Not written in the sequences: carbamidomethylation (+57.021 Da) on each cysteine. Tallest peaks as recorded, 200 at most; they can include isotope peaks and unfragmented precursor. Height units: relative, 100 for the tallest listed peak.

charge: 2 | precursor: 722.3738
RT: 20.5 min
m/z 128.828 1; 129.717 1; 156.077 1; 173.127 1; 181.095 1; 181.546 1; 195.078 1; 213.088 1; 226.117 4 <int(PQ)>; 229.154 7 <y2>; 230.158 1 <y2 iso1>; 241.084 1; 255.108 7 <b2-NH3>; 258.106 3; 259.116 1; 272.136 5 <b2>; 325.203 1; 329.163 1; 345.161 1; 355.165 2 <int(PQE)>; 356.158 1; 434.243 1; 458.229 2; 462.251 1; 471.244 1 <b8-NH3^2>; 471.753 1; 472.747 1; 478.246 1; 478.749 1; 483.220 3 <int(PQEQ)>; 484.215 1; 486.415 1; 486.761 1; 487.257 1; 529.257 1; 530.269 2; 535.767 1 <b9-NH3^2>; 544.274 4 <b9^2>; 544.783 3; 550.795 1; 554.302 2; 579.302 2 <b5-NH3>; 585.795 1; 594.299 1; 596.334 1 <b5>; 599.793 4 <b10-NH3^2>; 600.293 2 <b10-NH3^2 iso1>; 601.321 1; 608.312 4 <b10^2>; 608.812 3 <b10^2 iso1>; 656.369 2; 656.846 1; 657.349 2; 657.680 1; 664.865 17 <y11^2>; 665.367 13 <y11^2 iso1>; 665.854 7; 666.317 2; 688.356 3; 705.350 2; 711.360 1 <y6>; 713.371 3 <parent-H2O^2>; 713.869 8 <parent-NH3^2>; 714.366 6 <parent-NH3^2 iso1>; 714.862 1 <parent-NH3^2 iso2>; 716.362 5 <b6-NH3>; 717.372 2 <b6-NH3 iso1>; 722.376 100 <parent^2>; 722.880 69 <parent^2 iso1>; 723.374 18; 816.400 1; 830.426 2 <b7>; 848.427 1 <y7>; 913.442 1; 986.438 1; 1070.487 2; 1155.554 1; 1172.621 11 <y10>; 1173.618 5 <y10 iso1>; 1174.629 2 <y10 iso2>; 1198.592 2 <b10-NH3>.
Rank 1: DRPARHPQEQPL 0.99
Mods: none
Precursor error: -3.3 ppm
Intensity explained: 78%
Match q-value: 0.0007
Taxon: Homo sapiens
Neutral mass: 1442.733 Da
Order not shown by the fragments: P3-R5, Q8-E9, P11-L12

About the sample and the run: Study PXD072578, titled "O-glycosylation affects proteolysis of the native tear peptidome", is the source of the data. The sample was taken from Homo sapiens. The sample: material: tear fluid; extract: endogenous peptides (10 kDa filtrate). Enzyme field: none; sample not digested. Instrument: Orbitrap Eclipse (fragmentation by HCD).